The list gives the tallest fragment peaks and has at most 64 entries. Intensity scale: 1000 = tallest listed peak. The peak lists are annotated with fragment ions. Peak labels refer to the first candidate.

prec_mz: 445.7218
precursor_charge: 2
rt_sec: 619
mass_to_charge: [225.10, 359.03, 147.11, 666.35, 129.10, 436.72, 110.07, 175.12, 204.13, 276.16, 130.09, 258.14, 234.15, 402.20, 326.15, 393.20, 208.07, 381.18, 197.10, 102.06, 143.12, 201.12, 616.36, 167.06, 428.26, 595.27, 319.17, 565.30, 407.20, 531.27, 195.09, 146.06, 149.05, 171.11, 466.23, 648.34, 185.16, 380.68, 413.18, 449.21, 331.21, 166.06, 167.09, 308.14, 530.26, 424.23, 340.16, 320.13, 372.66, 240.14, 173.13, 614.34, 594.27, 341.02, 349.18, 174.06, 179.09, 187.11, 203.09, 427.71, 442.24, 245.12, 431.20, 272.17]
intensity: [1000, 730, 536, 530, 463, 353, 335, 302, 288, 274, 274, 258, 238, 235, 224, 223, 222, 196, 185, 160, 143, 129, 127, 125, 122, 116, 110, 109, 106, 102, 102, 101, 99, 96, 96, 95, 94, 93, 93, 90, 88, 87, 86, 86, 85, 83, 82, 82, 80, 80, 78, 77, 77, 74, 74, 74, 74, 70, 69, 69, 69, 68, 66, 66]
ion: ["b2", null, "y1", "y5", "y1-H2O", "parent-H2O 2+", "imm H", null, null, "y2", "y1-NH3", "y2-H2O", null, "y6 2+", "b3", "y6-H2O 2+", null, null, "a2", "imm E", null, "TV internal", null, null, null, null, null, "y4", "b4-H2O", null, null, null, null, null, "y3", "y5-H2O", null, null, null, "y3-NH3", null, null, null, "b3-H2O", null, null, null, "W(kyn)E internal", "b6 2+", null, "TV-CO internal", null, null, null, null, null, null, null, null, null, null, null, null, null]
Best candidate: SHTVW(kyn)EK (90%)
Modified residues: oxidation to kynurenine on W5
Formula: C39H59N11O13
Calculated monoisotopic mass: 889.4294 Da
Matched intensity: 54%
Protein: Myomesin-1 (MYOM1, P52179)
Protein positions: 285-291
Species: Homo sapiens

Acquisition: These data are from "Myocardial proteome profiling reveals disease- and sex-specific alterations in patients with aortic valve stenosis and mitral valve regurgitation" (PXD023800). Species sampled: Homo sapiens. Sample details: run type: pooled QC; method: Q Exactive HF-X, label-free data-dependent acquisition, unfractionated. Digestion of the proteins employed trypsin. Frag. method: HCD.